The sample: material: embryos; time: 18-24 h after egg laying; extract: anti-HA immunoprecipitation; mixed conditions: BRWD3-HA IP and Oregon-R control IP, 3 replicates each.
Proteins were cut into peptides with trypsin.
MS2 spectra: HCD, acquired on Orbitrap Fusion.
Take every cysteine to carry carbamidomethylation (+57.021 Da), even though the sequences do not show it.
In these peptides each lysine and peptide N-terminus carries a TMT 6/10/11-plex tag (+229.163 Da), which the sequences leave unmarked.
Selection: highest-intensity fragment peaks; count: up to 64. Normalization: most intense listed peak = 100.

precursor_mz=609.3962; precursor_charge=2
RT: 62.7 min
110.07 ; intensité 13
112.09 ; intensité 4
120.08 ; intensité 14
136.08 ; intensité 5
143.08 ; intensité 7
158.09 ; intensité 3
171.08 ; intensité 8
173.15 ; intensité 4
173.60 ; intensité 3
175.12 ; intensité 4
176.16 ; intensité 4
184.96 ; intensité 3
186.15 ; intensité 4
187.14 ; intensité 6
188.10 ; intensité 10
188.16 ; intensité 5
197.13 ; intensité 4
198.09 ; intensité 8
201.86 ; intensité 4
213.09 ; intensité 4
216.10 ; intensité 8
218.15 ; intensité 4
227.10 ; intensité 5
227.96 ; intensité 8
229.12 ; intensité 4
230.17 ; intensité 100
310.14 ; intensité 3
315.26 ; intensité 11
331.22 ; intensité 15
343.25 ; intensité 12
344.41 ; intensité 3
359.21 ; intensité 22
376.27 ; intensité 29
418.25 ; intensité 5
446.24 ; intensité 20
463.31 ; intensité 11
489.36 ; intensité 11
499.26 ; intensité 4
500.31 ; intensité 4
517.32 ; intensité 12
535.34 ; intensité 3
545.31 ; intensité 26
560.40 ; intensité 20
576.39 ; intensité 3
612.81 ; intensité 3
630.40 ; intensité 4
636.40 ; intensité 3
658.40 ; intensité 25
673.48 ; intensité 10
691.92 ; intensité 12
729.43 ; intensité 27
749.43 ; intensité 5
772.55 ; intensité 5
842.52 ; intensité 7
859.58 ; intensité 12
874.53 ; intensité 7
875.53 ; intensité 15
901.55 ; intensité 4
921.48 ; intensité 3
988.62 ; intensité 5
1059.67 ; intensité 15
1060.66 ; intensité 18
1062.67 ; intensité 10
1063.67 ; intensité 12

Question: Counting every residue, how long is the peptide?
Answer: The peptide is 7 residues long.

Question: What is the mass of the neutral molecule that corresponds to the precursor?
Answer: 1216.778 Da, calculated as (m/z − 1.00728) × 2.

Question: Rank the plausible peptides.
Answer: ESVLALK [99%]

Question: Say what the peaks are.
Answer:
230.17  intact tag
331.22  a1+
359.21  b1+
376.27  y1+
418.25  a2+
446.24  b2+
489.36  y2+
517.32  a3+
545.31  b3+
560.40  y3+
630.40  a4+
658.40  b4+
673.48  y4+
729.43  b5+
772.55  y5+
842.52  b6+
859.58  y6+

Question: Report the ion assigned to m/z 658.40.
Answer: The peak at m/z 658.40 is assigned to b4+, which represents the first 4 residues (ESVL), charge 1+.